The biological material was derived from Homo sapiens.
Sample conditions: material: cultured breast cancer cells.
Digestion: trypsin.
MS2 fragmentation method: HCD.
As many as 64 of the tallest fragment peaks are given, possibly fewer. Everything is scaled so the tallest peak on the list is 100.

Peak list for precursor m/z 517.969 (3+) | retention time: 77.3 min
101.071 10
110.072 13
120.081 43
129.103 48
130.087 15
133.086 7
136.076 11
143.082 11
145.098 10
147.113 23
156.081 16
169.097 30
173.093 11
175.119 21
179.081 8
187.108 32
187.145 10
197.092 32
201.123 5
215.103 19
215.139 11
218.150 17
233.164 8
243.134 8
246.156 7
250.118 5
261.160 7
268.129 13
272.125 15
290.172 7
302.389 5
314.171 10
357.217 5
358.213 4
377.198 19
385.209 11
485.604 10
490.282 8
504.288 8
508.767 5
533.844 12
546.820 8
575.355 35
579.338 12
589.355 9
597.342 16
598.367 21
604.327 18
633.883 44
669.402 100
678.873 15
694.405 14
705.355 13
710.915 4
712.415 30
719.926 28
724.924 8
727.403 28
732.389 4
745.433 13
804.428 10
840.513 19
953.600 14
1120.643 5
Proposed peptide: [+42.0106]-ATAAELLKHPFLAK (99%)
Modified residues: acetylation on the N-terminus
Theoretical neutral mass: 1550.8821 Da
Source protein: Serine/threonine-protein kinase PAK 4 (PAK4, O96013)
Species: Homo sapiens
Residues the ladder does not order: P10-L12
What each peak is: 110.072 H immonium, 120.081 F immonium, 129.103 y1-H2O, 130.087 y1-NH3, 143.082 internal AA, 145.098 internal TA-CO, 147.113 y1, 173.093 internal TA, 187.108 a2, 197.092 b2-H2O, 201.123 y2-NH3, 215.103 b2, 218.150 y2, 233.164 internal FL-CO, 261.160 internal FL, 268.129 b3-H2O, 272.125 internal AAE, 314.171 internal AEL, 358.213 internal PFL, 385.209 internal AAEL, 533.844 y9^2, 575.355 y5, 589.355 y10-H2O^2, 598.367 y10^2, 633.883 y11^2, 669.402 y12^2, 710.915 y13-H2O^2, 712.415 y6, 719.926 y13^2, 840.513 y7, 953.600 y8
Probably mixed in: ELLHTEVQNLMAR (3+), giving 175.119 y1, 243.134 b2, 246.156 y2, 377.198 y3, 490.282 y4, 604.327 y5, 732.389 y6